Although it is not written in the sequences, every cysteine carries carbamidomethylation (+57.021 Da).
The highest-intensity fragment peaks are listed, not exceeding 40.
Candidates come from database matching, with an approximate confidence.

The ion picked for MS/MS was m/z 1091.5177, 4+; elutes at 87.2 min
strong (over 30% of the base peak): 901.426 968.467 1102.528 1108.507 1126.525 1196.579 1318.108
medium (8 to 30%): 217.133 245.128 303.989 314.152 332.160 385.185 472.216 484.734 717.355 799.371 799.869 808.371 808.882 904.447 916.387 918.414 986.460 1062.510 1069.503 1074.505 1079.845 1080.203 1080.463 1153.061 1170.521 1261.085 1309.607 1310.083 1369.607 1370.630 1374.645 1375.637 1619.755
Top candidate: EM(+15.99)LPHYEPIPFSASLNESTPTGITDHIAQGPDPNTEESPK - high
Elemental formula: C190H288N48O68S
Cleavages seen: 14 of 39
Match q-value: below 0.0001
Protein: OCIA domain-containing protein 1 (Ociad1, Q5E948)
Protein positions: 156-195
Species: Bos taurus
Order not shown by the fragments: E1-E7, P8-I9, P10-F11, S12-S14, P20-I23, T24-D25, H26-I27, A28-Q29, G30-D32, P33-K40
Explained peaks: 901.426 y8, 1170.521 y11, 1369.607 y13, 1619.755 y15, 918.414 y17++, 1102.528 y21++, 1153.061 y22++, 1196.579 y23++, 1261.085 y24++, 1318.108 y25++, 1374.645 y26++, 1079.845 y31+++, 916.387 b7, 1126.525 b9, 1370.630 b11, 808.371 b14++, 986.460 b17++, 1309.607 y25-NH3++, 1108.507 b9-H2O, 799.371 b14-H2O++, 217.133 int. PF-CO, 245.128 int. PF, 314.152 int. PFS-H2O, 332.160 int. PFS, 799.869 b14-H2O++ 13C

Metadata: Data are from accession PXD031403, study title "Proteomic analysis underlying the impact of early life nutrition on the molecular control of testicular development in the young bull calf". This one is from Bos taurus. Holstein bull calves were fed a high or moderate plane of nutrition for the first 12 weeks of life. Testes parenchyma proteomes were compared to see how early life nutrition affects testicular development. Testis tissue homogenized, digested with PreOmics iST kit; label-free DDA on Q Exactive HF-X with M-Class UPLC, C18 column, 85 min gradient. Sample conditions: material: testes parenchyma. The digesting enzyme was trypsin. Fragmentation by HCD.